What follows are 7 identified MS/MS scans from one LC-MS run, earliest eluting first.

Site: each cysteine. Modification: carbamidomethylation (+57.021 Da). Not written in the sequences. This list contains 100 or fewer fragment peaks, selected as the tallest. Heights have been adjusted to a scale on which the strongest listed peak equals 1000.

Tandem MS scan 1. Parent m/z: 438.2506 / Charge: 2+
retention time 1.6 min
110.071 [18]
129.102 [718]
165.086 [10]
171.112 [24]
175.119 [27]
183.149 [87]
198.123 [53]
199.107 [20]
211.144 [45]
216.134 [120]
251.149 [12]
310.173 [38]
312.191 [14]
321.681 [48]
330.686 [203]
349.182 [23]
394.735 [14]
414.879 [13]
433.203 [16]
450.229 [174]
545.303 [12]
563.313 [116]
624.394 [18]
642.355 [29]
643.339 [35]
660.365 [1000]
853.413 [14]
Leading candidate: SKPLTSSR
Est. probability: 0.99
Competing matches: none
Marked peaks:
y_1 175.12
PL-CO internal 183.15
b_2-H2O 198.12
b_2-NH3 199.11
PL internal 211.14
b_2 216.13
PLT internal 312.19
y_6-H2O++ 321.68
y_6++ 330.69
y_3 349.18
y_7++ 394.74
y_4-NH3 433.20
y_4 450.23
y_5-H2O 545.30
y_5 563.31
y_6-H2O 642.36
y_6-NH3 643.34
y_6 660.37

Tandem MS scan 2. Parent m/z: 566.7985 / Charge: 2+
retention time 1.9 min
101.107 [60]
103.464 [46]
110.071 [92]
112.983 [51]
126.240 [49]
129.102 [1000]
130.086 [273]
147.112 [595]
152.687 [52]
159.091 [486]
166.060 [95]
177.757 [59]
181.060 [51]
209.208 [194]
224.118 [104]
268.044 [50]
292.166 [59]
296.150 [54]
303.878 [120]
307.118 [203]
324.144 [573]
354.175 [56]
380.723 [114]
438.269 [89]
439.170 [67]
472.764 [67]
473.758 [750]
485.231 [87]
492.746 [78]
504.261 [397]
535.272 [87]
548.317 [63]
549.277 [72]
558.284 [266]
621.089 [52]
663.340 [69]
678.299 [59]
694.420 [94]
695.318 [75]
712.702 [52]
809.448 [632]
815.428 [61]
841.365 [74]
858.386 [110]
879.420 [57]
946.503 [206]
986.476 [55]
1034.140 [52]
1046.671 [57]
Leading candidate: WHDKQYKK
Est. probability: 0.99
Competing matches: none
Marked peaks:
K immonium 101.11
H immonium 110.07
y_1-H2O 129.10
y_1-NH3 130.09
y_1 147.11
W immonium 159.09
YK internal 292.17
a_2 296.15
b_2 324.14
y_3 438.27
b_3 439.17
y_7++ 473.76
b_7-NH3++ 485.23
y_4-H2O 548.32
p-NH3++ 558.28
b_5-NH3 678.30
y_5 694.42
b_5 695.32
y_6 809.45
b_6-NH3 841.37
b_6 858.39
y_7 946.50
b_7 986.48

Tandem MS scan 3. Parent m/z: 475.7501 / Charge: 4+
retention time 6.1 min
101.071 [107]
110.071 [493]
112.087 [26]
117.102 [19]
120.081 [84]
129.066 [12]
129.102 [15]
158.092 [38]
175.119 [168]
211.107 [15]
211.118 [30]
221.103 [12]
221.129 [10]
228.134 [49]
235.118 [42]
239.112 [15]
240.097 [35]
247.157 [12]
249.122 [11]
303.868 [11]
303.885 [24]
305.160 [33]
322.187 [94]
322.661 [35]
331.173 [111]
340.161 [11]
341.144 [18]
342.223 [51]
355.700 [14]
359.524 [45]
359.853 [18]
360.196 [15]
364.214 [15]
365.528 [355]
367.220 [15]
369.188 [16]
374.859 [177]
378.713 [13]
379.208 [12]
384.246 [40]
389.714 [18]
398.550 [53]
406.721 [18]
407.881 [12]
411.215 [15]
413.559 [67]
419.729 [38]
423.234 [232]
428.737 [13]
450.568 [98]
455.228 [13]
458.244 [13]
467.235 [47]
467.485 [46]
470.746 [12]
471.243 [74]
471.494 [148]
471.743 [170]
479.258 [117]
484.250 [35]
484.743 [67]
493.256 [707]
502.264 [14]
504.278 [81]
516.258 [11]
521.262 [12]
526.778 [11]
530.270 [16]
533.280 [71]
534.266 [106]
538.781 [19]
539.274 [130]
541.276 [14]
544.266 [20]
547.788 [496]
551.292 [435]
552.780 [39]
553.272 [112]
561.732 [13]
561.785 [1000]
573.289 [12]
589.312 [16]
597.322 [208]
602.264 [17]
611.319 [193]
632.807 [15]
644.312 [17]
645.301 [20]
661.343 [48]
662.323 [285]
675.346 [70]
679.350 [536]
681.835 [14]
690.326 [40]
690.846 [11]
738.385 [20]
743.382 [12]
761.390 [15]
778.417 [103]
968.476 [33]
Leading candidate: ARRHPHTEHVQQTFR
Est. probability: 0.99
Competing matches: none
Marked peaks:
Q immonium 101.07
H immonium 110.07
R-NH3 immonium 112.09
F immonium 120.08
y_1-NH3 158.09
y_1 175.12
b_2-NH3 211.12
HT-H2O internal 221.10
TF-CO internal 221.13
VQ internal 228.13
HP internal 235.12
HT internal 239.11
TF internal 249.12
y_2-NH3 305.16
y_2 322.19
y_5-H2O++ 331.17
b_3-NH3 367.22
b_9+++ 374.86
b_3 384.25
y_6++ 389.71
b_10+++ 407.88
b_7-H2O++ 419.73
y_3 423.23
b_7++ 428.74
b_11+++ 450.57
y_7++ 458.24
p-H2O++++ 471.24
p-NH3++++ 471.49
p-NH3++++ M+1 471.74
b_8-H2O++ 484.25
b_8-NH3++ 484.74
b_8++ 493.26
b_4-NH3 504.28
y_4-H2O 533.28
y_4-NH3 534.27
y_4 551.29
b_9-H2O++ 552.78
b_9-NH3++ 553.27
b_9++ 561.79
y_9++ 573.29
PHTEH internal 602.26
b_10++ 611.32
y_10-H2O++ 632.81
y_5-H2O 661.34
y_5-NH3 662.32
b_11++ 675.35
y_5 679.35
y_11-NH3++ 681.84
b_6-NH3 738.39
y_6-NH3 761.39
y_6 778.42
b_8-NH3 968.48

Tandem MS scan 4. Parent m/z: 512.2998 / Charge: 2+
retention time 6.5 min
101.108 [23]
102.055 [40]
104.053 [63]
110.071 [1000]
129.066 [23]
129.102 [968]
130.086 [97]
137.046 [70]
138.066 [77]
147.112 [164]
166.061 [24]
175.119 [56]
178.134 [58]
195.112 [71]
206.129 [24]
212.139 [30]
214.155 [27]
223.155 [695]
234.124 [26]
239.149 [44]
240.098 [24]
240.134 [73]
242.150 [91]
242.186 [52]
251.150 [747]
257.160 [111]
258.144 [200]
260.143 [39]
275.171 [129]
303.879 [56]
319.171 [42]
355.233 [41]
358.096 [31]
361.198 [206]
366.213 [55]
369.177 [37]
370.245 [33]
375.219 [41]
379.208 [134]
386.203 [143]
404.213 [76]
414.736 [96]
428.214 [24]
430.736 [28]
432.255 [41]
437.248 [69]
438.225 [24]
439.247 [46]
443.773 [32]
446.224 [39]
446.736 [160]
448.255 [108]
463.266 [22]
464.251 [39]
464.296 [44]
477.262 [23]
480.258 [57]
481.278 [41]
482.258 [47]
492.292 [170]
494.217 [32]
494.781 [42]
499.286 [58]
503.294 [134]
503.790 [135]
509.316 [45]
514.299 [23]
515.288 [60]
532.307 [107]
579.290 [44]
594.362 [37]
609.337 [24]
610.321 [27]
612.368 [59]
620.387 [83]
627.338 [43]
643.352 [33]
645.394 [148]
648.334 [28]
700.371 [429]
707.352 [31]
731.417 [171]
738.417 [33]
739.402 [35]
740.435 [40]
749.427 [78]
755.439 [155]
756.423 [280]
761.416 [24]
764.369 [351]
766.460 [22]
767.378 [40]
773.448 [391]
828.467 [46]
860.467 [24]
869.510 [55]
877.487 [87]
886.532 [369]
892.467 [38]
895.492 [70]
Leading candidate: HLQLKEQK
Est. probability: 0.99
Competing matches: none
Marked peaks:
K immonium 101.11
E immonium 102.06
H immonium 110.07
y_1-H2O 129.10
y_1-NH3 130.09
y_1 147.11
LQ-CO internal 214.16
a_2 223.16
LQ internal 242.15
LK internal 242.19
b_2 251.15
y_2-H2O 257.16
y_2-NH3 258.14
y_2 275.17
LQL internal 355.23
b_3-H2O 361.20
b_6-H2O++ 366.21
QLK internal 370.25
b_6++ 375.22
b_3 379.21
y_3-H2O 386.20
y_3 404.21
b_7-NH3++ 430.74
b_7++ 439.25
y_7++ 443.77
a_4 464.30
b_4 492.29
QLKE internal 499.29
p-H2O++ 503.29
p-NH3++ 503.79
y_4-H2O 514.30
y_4 532.31
b_5 620.39
y_5 645.39
b_6-H2O 731.42
b_6 749.43
y_6-H2O 755.44
y_6-NH3 756.42
y_6 773.45
b_7-NH3 860.47
y_7-NH3 869.51
b_7 877.49
y_7 886.53

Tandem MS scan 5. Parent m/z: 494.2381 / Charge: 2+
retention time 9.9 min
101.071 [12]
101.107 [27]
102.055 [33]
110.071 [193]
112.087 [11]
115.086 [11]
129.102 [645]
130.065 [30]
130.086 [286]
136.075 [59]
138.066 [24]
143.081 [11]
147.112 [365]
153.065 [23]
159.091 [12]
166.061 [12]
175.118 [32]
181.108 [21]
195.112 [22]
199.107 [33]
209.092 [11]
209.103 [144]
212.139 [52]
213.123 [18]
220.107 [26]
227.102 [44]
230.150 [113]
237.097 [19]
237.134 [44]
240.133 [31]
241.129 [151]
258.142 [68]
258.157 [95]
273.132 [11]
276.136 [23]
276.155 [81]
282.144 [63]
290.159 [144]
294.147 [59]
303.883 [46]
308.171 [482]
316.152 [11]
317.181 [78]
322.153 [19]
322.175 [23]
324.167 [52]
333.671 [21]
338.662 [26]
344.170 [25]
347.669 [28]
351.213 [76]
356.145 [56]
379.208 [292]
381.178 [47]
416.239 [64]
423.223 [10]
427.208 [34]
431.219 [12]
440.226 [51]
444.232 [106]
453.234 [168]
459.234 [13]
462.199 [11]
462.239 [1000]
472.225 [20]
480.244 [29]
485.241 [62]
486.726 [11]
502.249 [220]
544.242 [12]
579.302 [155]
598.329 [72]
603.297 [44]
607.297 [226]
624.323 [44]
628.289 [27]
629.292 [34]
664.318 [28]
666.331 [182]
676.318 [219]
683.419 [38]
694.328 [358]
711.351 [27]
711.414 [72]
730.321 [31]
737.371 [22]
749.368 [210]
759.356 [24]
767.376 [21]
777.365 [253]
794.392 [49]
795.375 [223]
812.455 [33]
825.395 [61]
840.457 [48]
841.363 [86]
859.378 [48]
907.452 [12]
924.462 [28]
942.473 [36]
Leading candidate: TRWYSM[Oxidation]K
Est. probability: 0.99
Competing matches: none
Marked peaks:
K immonium 101.11
R-NH3 immonium 112.09
y_1-H2O 129.10
y_1-NH3 130.09
Y immonium 136.08
y_1 147.11
W immonium 159.09
y_2-CH4SO 230.15
b_2-NH3 241.13
b_2 258.16
y_2-H2O 276.14
y_2 294.15
y_3-CH4SO 317.18
b_5-H2O++ 338.66
b_5++ 347.67
y_3 381.18
a_3 416.24
b_3-NH3 427.21
b_3 444.23
p-CH4SO++ 462.24
y_4-CH4SO 480.24
y_4 544.24
a_4 579.30
b_4 607.30
a_5 666.33
b_5-H2O 676.32
b_5 694.33
y_5 730.32
b_6-CH4SO 777.37
b_6 841.36

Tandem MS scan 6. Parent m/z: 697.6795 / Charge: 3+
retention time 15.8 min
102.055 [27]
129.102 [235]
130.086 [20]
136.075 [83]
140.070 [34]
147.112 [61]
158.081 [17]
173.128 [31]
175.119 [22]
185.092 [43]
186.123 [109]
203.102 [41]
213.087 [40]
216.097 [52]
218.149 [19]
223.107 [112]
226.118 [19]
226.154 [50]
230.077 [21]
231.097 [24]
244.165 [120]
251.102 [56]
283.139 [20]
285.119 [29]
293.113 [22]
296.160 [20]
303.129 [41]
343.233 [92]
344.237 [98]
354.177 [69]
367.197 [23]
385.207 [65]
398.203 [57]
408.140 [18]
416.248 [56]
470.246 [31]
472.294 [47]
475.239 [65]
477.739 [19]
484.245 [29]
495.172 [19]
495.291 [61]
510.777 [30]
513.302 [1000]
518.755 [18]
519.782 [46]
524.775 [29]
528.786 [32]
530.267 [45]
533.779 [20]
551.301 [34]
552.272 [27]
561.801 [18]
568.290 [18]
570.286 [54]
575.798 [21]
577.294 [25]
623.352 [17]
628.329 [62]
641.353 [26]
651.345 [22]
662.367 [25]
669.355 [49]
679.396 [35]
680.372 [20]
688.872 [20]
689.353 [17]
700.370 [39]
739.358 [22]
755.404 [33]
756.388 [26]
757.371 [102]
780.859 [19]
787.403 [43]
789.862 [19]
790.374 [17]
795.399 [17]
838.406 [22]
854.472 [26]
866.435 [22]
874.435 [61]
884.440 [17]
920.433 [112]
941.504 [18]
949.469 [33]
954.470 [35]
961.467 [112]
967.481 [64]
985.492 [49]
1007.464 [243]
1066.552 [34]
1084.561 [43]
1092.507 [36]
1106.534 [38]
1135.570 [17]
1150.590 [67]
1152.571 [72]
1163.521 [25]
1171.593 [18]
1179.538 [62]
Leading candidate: ETGKPKGDATVSYEDPPTAK
Est. probability: 0.99
Competing matches: none
Marked peaks:
a_1 102.06
y_1-H2O 129.10
y_1-NH3 130.09
Y immonium 136.08
y_1 147.11
GK internal 186.12
a_2 203.10
b_2-H2O 213.09
y_2 218.15
SY-CO internal 223.11
KP internal 226.15
b_2 231.10
SY internal 251.10
YE internal 293.11
PPT internal 296.16
PPTA internal 367.20
b_4-H2O 398.20
YED internal 408.14
y_4 416.25
b_10-H2O++ 484.25
SYED internal 495.17
y_5-H2O 495.29
y_5 513.30
b_11-H2O++ 533.78
PKGDAT internal 570.29
b_12-H2O++ 577.29
b_6-H2O 623.35
y_6 628.33
b_6 641.35
b_7-H2O 680.37
y_7-H2O 739.36
y_7 757.37
b_15-H2O++ 780.86
b_15++ 789.86
b_8-H2O 795.40
b_9-H2O 866.44
b_9 884.44
y_8 920.43
b_10-H2O 967.48
b_10 985.49
y_9 1007.46
b_11-H2O 1066.55
b_11 1084.56
y_10 1106.53
b_12 1171.59

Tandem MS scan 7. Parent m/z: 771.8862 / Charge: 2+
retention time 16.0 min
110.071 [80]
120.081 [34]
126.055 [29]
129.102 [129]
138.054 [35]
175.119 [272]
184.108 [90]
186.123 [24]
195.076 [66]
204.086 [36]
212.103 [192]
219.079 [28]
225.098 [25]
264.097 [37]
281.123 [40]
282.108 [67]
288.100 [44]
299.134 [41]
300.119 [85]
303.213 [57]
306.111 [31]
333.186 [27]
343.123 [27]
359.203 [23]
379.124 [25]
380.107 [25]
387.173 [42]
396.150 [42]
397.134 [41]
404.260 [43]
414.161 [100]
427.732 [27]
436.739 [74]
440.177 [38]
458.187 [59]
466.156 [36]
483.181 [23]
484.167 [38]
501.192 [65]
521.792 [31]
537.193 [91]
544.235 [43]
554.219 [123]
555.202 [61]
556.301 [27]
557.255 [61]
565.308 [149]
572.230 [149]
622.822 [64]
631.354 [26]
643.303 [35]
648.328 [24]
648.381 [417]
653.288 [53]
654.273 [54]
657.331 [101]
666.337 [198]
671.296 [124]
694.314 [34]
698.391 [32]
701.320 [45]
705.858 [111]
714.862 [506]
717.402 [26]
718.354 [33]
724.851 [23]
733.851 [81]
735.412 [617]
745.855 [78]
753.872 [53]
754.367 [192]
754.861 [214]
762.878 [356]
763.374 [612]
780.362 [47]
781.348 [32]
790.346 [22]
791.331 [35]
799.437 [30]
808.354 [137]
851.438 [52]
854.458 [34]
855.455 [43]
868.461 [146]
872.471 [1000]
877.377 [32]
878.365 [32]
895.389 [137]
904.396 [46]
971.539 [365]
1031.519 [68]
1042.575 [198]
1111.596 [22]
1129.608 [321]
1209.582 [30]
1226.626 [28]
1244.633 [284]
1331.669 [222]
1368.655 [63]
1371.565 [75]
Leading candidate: NPSDSAVHSPFTKR
Est. probability: 0.99
Competing matches: none
Marked peaks:
H immonium 110.07
F immonium 120.08
y_1 175.12
a_2 184.11
b_2-NH3 195.08
b_2 212.10
HS internal 225.10
b_3-H2O 281.12
b_3-NH3 282.11
b_3 299.13
PSD internal 300.12
y_2 303.21
b_4-H2O 396.15
b_4-NH3 397.13
y_3 404.26
b_4 414.16
y_7-H2O++ 427.73
y_7++ 436.74
PSDSA internal 458.19
b_5-H2O 483.18
b_5-NH3 484.17
b_5 501.19
y_9++ 521.79
a_6 544.24
b_6-H2O 554.22
b_6-NH3 555.20
y_10-H2O++ 556.30
PSDSAV internal 557.26
y_10++ 565.31
b_6 572.23
y_11++ 622.82
y_5-NH3 631.35
a_7 643.30
y_5 648.38
b_7-H2O 653.29
b_7-NH3 654.27
y_12-H2O++ 657.33
y_12++ 666.34
b_7 671.30
y_13-H2O++ 705.86
y_13++ 714.86
y_6-H2O 717.40
y_6 735.41
p-H2O++ 762.88
p-NH3++ 763.37
a_8 780.36
b_8-H2O 790.35
b_8-NH3 791.33
b_8 808.35
y_7-H2O 854.46
y_7 872.47
b_9-H2O 877.38
b_9-NH3 878.37
b_9 895.39
y_8 971.54
y_9 1042.58
y_10-H2O 1111.60
y_10 1129.61
y_11-H2O 1226.63
y_11 1244.63
y_12 1331.67
b_13 1368.66

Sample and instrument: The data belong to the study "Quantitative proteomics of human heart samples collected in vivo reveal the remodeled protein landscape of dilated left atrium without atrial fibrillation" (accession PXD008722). The sample comes from Homo sapiens. Conditions of this sample: material: right atrium biopsy; clinical group: mitral valve regurgitation; fraction: 11. Digestion of the proteins employed trypsin. The peptide ions were fragmented by HCD; the mass spectrometer was Q Exactive.